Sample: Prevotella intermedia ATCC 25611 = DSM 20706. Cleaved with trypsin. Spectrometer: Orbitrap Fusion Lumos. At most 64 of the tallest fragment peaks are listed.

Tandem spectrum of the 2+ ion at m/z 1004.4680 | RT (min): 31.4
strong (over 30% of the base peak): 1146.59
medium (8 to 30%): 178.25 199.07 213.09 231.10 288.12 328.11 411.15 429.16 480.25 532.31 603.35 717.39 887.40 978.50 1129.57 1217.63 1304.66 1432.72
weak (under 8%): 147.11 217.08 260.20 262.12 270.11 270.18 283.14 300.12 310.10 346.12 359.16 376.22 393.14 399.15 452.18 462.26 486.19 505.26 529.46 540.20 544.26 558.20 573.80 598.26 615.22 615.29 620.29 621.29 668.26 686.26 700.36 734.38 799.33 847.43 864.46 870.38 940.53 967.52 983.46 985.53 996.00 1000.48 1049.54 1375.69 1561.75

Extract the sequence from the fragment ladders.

Precursor neutral mass is 2006.921 Da (m/z 1004.4680, charge state 2+).

y series (read from the C-terminus; start 19.018, water plus a proton):
y1 147.11: +128.09 = K
y2 260.20: +113.09 = L/I
y? 532.31: +272.11 = a stretch of undetermined residues
y? 603.35: +71.04 = A
y? 717.39: +114.04 = N
y? 864.46: +147.07 = F
y? 978.50: +114.04 = N
y? 1049.54: +71.04 = A
y? 1146.59: +97.05 = P
y? 1217.63: +71.04 = A
y? 1304.66: +87.03 = S
y? 1375.69: +71.03 = A
y? 1432.72: +57.03 = G
The whole peptide (MH+) lies 575.21 above the last y ion, matching a stretch of undetermined residues

b-ion ladder, read starting at the N-terminus, from a single proton (1.007):
b2 217.08: +216.07 = maybe D + T, or E + S; order not shown
b3 346.12: +129.04 = E

From b 346.12, y 1432.72 and the neutral mass: 230.10 = maybe E + T, or M + V; order not shown

Reading, N- to C-terminus: (216.07 Da)E(230.10 Da)GASAPANFNA(272.11 Da)LK (unresolved stretches are given as masses). Each L may be isoleucine.

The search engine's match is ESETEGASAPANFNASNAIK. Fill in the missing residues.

- ES: calculated 216.075, observed 216.07
- TE: calculated 230.090, observed 230.10
- SNA: calculated 272.112, observed 272.11
The whole peptide comes to 2006.918 Da, against 2006.921 measured.

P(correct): 0.99
Assigned peaks:
147.11  y_1
199.07  b_2-H2O
213.09  int(ET-H2O)
217.08  b_2
231.10  int(ET)
260.20  y_2
262.12  int(NF)
270.11  int(TEG-H2O)
283.14  int(PAN)
288.12  int(TEG)
328.11  b_3-H2O
346.12  b_3
359.16  int(TEGA)
429.16  b_4-H2O
532.31  y_5
558.20  b_5-H2O
573.80  y_11++
603.35  y_6
615.22  b_6-H2O
615.29  int(PANFNA)
686.26  b_7-H2O
700.36  y_7-NH3
717.39  y_7
847.43  y_8-NH3
864.46  y_8
978.50  y_9
1049.54  y_10
1129.57  y_11-NH3
1146.59  y_11
1217.63  y_12
1304.66  y_13
1375.69  y_14
1432.72  y_15